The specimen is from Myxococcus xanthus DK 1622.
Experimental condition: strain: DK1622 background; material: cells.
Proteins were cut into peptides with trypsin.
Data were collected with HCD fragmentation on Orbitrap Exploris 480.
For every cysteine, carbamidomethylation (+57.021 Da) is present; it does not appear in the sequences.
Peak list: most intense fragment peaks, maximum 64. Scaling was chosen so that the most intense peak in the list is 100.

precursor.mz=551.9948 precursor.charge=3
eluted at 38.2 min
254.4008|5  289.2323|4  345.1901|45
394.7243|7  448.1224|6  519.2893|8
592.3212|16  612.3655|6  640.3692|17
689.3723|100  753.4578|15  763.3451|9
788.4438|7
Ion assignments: 345.1901 = y7++; 394.7243 = y8++; 592.3212 = y6; 640.3692 = b7; 689.3723 = y7; 753.4578 = b8; 788.4438 = y8
Possible identities:
- LLAGVDAILVPGGFGVR [0.90]
Monoisotopic mass: 1652.9614 Da | Observed mass: 1652.963 Da